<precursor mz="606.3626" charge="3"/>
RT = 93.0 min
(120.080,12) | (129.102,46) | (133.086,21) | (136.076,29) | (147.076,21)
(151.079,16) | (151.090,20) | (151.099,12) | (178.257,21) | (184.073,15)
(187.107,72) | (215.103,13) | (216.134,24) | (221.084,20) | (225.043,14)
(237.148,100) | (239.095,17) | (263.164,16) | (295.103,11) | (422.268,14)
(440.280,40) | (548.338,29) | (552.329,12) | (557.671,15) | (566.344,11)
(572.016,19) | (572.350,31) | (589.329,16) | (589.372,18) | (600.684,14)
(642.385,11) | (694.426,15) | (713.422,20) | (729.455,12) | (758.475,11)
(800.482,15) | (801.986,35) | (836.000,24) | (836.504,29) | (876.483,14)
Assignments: 147.076 (y2) | 694.426 (y13^2) | 758.475 (y14^2) | 801.986 (y15^2) | 215.103 (b2) | 642.385 (b6) | 713.422 (b7) | 876.483 (b8) | 800.482 (b14^2) | 836.000 (b15^2) | 187.107 (a2) | 600.684 (precursor-NH3^3) | 136.076 (Imm-Y) | 836.504 (b15^2 isotope)
Best candidate: DVSKVIAYLKRLVNAAG [very strong]
Formula: C82H141N23O23
Error: +4.9 ppm
Share of listed intensity explained: 36%
Bond coverage: 8 of 16
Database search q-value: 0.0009

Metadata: The sample was sourced from Homo sapiens. The sample: material: brain tumor tissue; clinical group: medulloblastoma; extract: HLA class II immunoprecipitation (Tü39 and L243). No protease was added before measurement. MS/MS on Orbitrap Fusion Lumos, fragmentation by HCD.